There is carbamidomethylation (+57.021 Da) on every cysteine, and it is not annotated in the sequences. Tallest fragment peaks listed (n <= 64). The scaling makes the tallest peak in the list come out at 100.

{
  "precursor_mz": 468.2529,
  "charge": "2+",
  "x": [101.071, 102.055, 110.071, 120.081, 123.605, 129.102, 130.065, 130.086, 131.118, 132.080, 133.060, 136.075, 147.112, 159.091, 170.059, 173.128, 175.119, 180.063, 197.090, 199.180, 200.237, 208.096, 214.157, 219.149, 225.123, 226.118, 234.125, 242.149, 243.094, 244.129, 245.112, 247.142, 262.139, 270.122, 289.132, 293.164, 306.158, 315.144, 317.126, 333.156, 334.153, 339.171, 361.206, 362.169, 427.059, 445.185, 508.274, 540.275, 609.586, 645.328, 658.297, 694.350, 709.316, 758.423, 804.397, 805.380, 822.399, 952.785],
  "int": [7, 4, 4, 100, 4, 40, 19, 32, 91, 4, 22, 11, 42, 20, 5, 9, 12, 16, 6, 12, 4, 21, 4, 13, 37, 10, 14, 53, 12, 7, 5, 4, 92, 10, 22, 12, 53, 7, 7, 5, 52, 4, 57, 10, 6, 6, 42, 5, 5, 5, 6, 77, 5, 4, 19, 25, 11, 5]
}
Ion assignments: 101.07 (Imm-Q), 120.08 (Imm-F), 129.10 (y(1)-H2O), 130.09 (y(1)-NH3), 147.11 (y(1)), 159.09 (Imm-W), 214.16 (a(2)), 219.15 (int. FV-CO), 225.12 (b(2)-NH3), 242.15 (b(2)), 244.13 (y(2)-H2O), 245.11 (y(2)-NH3), 247.14 (int. FV), 262.14 (y(2)), 306.16 (int. WF-CO), 315.14 (int. QW), 334.15 (int. WF), 339.17 (y(5)-NH3++), 361.21 (y(3)), 362.17 (int. FVD), 508.27 (y(4)), 694.35 (y(5)), 804.40 (y(6)-H2O), 805.38 (y(6)-NH3)
Peptide call: LQWFVDK
ID confidence: high
Modified residues: none | Formula: C46H66N10O11 | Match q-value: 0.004 | Source protein: glutamate--tRNA ligase (DASC09_063410, A0AAV5QWR7) | Residues: 447-453 | Residues the ladder does not order: L1-Q2

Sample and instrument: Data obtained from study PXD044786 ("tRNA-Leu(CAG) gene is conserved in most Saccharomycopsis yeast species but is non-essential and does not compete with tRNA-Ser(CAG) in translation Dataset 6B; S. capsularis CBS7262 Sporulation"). The sample was obtained from Saccharomycopsis capsularis. Sample details: strain: CBS7262; material: cells; treatment: sporulation conditions; medium: YM agar; time: 24 days at 25°C. Cleaved with trypsin. Instrument used: Q Exactive. Fragment peaks have been charge-reduced to 1+ wherever their charge could be determined.